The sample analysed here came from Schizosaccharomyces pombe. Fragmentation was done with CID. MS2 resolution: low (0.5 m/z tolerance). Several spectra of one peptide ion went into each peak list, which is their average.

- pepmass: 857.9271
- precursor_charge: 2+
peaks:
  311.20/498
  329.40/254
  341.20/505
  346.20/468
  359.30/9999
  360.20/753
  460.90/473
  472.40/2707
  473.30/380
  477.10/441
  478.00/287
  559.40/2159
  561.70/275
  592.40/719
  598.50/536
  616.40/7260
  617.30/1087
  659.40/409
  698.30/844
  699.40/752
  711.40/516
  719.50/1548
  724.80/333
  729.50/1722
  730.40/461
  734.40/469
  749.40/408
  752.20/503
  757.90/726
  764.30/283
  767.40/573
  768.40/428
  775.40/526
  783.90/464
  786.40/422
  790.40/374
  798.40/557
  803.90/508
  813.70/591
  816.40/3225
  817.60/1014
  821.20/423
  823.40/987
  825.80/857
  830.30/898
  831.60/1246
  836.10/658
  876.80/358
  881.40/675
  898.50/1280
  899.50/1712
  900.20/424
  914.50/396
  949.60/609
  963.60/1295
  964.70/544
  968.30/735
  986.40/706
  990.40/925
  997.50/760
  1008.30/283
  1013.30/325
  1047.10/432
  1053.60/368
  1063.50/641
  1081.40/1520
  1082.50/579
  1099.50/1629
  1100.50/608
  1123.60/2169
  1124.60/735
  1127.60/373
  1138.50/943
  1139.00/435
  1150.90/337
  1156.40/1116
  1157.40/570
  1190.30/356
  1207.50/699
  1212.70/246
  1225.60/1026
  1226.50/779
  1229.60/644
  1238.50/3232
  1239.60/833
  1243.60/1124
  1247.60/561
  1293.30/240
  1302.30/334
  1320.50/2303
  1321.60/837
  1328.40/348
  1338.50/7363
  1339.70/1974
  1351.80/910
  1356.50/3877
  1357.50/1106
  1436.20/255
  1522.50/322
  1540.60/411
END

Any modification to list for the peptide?
The answer is yes: carbamidomethylation on C6.

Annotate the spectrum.
y3 at 359.30; b12-H2O at 1338.50; y6 at 616.40; b12 at 1356.50; y11 at 1238.50; y8 at 816.40; y4 at 472.40; y10 at 1123.60; y5 at 559.40; b12-H2O iso1 at 1339.70; y7 at 729.50; b7 at 899.50; b9 at 1099.50; b9-H2O at 1081.40; y9 at 963.60; b11 at 1243.60; b10 at 1156.40; b12 iso1 at 1357.50; y6 iso1 at 617.30; b11-H2O at 1225.60; y8 iso1 at 817.60; b10-H2O at 1138.50; y12 at 1351.80; y11 iso1 at 1239.60; b11-H2O iso1 at 1226.50; y3 iso1 at 360.20; y10 iso1 at 1124.60; b5 at 592.40; b8 at 986.40; b7-H2O at 881.40; b9 iso1 at 1100.50; b9-H2O iso1 at 1082.50; b10 iso1 at 1157.40; y8-H2O at 798.40; y9 iso1 at 964.70; y7-H2O at 711.40; y3-H2O at 341.20; b6-H2O at 734.40; b3-H2O at 346.20; y7 iso1 at 730.40; y4 iso1 at 473.30

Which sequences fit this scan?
{"LSYIDC(cam)FSIGSIPSR": 0.99}

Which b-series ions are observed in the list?
b5, b7, b8, b9, b10, b11 and b12.

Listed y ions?
y3, y4, y5, y6, y7, y8, y9, y10, y11 and y12.

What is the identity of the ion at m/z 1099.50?
m/z 1099.50, ion b9, the first 9 residues (LSYIDCFSI), charge 1+.

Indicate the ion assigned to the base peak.
m/z 359.30 is assigned as y3, that is, the last 3 residues (PSR), charge 1+.